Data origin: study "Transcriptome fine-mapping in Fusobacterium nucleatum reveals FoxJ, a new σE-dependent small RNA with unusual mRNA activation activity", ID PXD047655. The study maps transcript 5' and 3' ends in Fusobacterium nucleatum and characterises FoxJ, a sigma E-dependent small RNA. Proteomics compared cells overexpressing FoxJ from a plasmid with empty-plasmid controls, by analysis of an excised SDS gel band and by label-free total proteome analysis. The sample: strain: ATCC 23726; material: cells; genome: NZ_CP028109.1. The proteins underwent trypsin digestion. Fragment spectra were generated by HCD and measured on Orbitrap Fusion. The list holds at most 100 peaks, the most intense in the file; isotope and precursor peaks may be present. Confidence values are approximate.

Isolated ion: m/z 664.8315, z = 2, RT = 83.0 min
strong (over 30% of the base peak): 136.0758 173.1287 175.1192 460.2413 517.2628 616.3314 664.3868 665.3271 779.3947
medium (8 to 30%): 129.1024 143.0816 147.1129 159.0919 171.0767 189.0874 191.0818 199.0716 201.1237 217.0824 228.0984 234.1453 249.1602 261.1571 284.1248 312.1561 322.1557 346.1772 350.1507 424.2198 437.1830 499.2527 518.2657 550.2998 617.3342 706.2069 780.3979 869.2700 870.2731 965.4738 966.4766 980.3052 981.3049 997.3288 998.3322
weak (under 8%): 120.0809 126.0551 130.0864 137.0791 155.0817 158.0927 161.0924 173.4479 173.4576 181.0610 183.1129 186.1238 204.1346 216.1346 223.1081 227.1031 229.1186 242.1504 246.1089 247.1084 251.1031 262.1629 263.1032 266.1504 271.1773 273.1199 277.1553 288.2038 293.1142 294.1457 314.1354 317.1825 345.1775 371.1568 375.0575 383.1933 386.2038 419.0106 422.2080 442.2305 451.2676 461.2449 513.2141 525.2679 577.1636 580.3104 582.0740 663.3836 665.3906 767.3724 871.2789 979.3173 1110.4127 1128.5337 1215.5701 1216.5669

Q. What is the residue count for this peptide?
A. 11 residues long.

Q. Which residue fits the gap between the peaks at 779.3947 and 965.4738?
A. The two peaks differ by 186.0791; this matches tryptophan (W), residue mass 186.0793.

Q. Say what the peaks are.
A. 147.1129 (y1), 234.1453 (y2), 460.2413 (y4), 517.2628 (y5), 616.3314 (y6), 779.3947 (y7), 965.4738 (y8), 1128.5337 (y9), 1215.5701 (y10), 201.1237 (b2), 129.1024 (y1-H2O), 130.0864 (y1-NH3), 216.1346 (y2-H2O), 345.1775 (y3-H2O), 442.2305 (y4-H2O), 499.2527 (y5-H2O), 183.1129 (b2-H2O), 346.1772 (b3-H2O), 173.1287 (a2), 155.0817 (internal GP), 199.0716 (internal ES-H2O), 217.0824 (internal ES), 223.1081 (internal SY-CO), 227.1031 (internal PE), 251.1031 (internal SY), 284.1248 (internal GPE), 314.1354 (internal PES), 322.1557 (internal YW-CO), 350.1507 (internal YW), 371.1568 (internal GPES), 383.1933 (internal VGPE), 437.1830 (internal SYW), 513.2141 (internal YWY), 136.0758 (immonium Y), 159.0919 (immonium W), 137.0791 (immonium Y M+1), 461.2449 (y4 M+1), 518.2657 (y5 M+1), 617.3342 (y6 M+1), 780.3979 (y7 M+1), 966.4766 (y8 M+1), 1216.5669 (y10 M+1)

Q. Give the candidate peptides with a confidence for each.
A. ISYWYVGPESK
Assignment confidence: 0.99
Further peaks fit a co-eluting peptide: STGVLYLNDREAFTYGGK (3+), giving 189.0874 (b2), 204.1346 (y2), 246.1089 (b3), 261.1571 (y3), 424.2198 (y4), 525.2679 (y5)